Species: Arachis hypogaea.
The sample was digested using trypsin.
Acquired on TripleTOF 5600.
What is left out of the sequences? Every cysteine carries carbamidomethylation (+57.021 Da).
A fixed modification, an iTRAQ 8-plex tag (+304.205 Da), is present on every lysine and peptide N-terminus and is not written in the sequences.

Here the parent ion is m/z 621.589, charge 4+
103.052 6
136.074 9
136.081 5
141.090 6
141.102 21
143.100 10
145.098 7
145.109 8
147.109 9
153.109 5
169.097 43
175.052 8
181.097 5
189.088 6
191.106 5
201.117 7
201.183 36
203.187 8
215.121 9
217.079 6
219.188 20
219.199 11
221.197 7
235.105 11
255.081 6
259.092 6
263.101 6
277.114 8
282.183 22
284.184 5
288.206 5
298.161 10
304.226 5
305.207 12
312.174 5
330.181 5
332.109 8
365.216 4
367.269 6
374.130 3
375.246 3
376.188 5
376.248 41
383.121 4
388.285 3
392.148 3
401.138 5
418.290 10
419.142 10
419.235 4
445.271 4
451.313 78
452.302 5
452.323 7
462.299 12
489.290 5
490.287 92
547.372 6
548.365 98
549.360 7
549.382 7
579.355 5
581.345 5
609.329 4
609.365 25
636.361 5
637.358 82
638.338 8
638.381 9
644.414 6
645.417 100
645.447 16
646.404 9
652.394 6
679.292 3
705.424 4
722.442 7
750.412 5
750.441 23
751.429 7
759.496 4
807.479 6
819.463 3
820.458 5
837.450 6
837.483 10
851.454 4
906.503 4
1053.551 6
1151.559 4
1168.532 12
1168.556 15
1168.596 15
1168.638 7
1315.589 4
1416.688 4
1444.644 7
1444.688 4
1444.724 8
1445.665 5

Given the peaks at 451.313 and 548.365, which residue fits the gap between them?
The peaks are 97.052 apart, matching proline (P) with residue mass 97.053.

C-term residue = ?
Lysine, written K.

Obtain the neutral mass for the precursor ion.
2482.327 Da [(m/z − 1.00728) × 4].

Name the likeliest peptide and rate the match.
ANFLSSEDFEPALIPPK
Certainty: 0.99
Close rivals: none close

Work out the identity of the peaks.
451.313: y(1); 548.365: y(2); 645.417: y(3); 376.248: b(1); 490.287: b(2); 637.358: b(3); 750.441: b(4); 837.483: b(5); 1053.551: b(7); 1168.596: b(8); 1444.688: b(10); 819.463: b(5)-H2O; 820.458: b(5)-NH3; 906.503: b(6)-H2O; 1151.559: b(8)-NH3; 462.299: a(2); 609.365: a(3); 722.442: a(4); 1416.688: a(10); 141.102: internal-PA-CO; 169.097: internal-PA; 217.079: internal-SE; 235.105: internal-DF-CO; 263.101: internal-DF; 332.109: internal-SED

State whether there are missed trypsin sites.
The peptide contains none.

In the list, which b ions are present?
b1, b2, b3, b4, b5, b7, b8 and b10.

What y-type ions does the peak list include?
y1, y2 and y3.

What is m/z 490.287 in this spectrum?
m/z 490.287 is identified as b(2), representing the first 2 residues (AN), charge 1+.